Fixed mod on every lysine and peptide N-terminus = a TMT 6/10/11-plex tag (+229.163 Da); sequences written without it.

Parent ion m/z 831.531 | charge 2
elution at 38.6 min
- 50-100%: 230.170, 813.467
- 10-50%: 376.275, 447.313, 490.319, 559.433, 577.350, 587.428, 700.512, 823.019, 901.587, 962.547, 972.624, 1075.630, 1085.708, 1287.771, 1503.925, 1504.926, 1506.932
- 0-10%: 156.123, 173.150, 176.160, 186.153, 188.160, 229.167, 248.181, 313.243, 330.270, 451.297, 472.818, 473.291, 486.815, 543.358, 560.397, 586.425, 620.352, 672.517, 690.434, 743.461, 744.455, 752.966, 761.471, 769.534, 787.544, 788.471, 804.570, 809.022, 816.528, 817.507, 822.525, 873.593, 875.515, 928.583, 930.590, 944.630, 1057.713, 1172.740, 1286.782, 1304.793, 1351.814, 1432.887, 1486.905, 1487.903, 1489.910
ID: KLSNAISNK
How sure: very high
PTMs: only the fixed ones; Formula: C65[13C]12H135N16[15N]3O20; Calculated mass: 1661.0444 Da; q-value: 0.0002; Protein: Vinculin (Vinc, O46037); Protein positions: 267-275; Organism: Drosophila melanogaster; Stretches of unproven order: none
Peaks accounted for:
376.275 → y1
490.319 → y2
577.350 → y3
690.434 → y4
761.471 → y5
875.515 → y6
962.547 → y7
1075.630 → y8
587.428 → b1
700.512 → b2
787.544 → b3
901.587 → b4
451.297 → b4^2+
972.624 → b5
486.815 → b5^2+
1085.708 → b6
543.358 → b6^2+
1172.740 → b7
1286.782 → b8
473.291 → y2-17
743.461 → y5-18
769.534 → b3-18
559.433 → a1
672.517 → a2
873.593 → a4
944.630 → a5
1057.713 → a6
822.525 → precursor-18^2+
823.019 → precursor-17^2+
230.170 → cleaved tag

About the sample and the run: Source organism: Drosophila melanogaster. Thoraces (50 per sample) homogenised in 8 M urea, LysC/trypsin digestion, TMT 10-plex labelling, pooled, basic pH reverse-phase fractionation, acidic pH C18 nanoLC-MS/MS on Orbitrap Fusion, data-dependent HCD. Proteins were subjected to digestion with trypsin. The peptide ions were fragmented by HCD; the mass spectrometer was Orbitrap Fusion.